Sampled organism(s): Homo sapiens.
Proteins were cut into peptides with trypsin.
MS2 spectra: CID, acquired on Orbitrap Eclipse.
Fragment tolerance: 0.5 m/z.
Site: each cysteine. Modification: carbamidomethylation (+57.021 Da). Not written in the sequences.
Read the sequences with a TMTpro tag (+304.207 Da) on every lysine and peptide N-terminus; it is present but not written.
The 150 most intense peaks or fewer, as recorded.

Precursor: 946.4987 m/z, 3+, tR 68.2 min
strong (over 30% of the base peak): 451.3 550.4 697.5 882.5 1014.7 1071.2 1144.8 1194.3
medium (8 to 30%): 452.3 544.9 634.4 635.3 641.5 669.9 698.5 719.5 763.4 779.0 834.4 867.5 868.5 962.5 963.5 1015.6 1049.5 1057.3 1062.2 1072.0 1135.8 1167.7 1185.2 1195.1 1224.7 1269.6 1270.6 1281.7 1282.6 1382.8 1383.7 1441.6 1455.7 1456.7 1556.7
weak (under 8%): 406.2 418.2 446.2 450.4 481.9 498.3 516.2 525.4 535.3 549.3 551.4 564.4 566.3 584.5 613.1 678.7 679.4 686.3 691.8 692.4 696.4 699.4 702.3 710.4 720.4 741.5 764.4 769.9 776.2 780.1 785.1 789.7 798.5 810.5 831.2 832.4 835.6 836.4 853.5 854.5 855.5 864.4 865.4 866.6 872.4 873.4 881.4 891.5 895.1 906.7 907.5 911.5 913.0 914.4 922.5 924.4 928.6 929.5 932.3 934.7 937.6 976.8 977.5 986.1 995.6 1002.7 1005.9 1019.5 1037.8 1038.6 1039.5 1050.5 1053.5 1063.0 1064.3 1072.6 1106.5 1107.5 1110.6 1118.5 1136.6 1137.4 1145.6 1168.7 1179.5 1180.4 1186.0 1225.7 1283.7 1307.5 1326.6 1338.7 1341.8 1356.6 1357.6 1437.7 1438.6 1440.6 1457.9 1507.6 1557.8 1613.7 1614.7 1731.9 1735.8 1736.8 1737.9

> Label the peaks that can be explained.
  451.3 y1 +K
  550.4 y2 +V
  697.5 y3 +F
  810.5 y4 +I
  867.5 y5 +G
  995.6 y6 +Q
  1110.6 y7 +D
  1167.7 y8 +G
  1224.7 y9 +G
  1281.7 y10 +G
  641.5 y10^2+
  1382.8 y11 +T
  1731.9 y14 +YSV
  406.2 b1 +T
  535.3 b2 +E
  634.4 b3 +V
  763.4 b4 +E
  834.4 b5 +A
  891.5 b6 +G
  962.5 b7 +A
  1049.5 b8 +S
  1106.5 b9 +G
  1269.6 b10 +Y
  1356.6 b11 +S
  1455.7 b12 +V
  1556.7 b13 +T
  779.0 b13^2+
  1613.7 b14 +G
  1014.7 b19^2+
  1071.2 b20^2+ +I
  1144.8 b21^2+ +F
  1194.3 b22^2+ +V
  669.9 b11-H2O^2+
  719.5 b12-H2O^2+
  1062.2 b20-H2O^2+
  1135.8 b21-H2O^2+
  1185.2 b22-H2O^2+
  452.3 y1 isotope
  551.4 y2 isotope
  698.5 y3 isotope
  764.4 b4 isotope
  835.6 b5 isotope
  868.5 y5 isotope
  963.5 b7 isotope
  1050.5 b8 isotope
  1107.5 b9 isotope
  1168.7 y8 isotope
  1225.7 y9 isotope
  1270.6 b10 isotope
  1282.6 y10 isotope
  1357.6 b11 isotope
  1383.7 y11 isotope
  1456.7 b12 isotope
  1557.8 b13 isotope
  1614.7 b14 isotope

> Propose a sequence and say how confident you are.
#1 TEVEAGASGYSVTGGGDQGIFVK - 99%

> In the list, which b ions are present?
b1, b2, b3, b4, b5, b6, b7, b8, b9, b10, b11, b12, b13, b14, b19, b20, b21 and b22.